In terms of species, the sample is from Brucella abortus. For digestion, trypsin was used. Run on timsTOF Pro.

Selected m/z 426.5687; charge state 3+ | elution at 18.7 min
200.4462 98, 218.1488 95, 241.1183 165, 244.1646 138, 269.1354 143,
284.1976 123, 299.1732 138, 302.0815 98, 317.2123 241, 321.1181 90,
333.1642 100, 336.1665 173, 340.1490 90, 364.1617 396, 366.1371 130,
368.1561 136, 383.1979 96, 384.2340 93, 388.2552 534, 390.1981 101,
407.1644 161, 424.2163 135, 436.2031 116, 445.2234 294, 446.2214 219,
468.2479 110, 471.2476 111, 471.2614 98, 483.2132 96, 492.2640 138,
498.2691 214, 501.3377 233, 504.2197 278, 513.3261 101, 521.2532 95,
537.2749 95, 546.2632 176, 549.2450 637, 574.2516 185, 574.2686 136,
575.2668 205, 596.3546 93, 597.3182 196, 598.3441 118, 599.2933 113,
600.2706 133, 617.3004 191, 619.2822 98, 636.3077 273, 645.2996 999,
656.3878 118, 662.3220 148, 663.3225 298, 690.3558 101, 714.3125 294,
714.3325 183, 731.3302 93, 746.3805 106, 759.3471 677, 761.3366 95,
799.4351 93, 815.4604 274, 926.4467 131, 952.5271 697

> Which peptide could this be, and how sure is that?
EVPHEANLAVAK
How sure: 99%

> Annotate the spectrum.
- 645.2996: b6-H2O
- 952.5271: y9
- 759.3471: b7-H2O
- 388.2552: y4
- 364.1617: int. PHE
- 445.2234: b4-H2O
- 815.4604: y8
- 317.2123: y3
- 501.3377: y5
- 662.3220: int. PHEANL
- 299.1732: int. ANL
- 574.2686: b5-H2O
- 284.1976: int. LAV
- 598.3441: y6-NH3
- 468.2479: y9-NH3 2+
- 218.1488: y2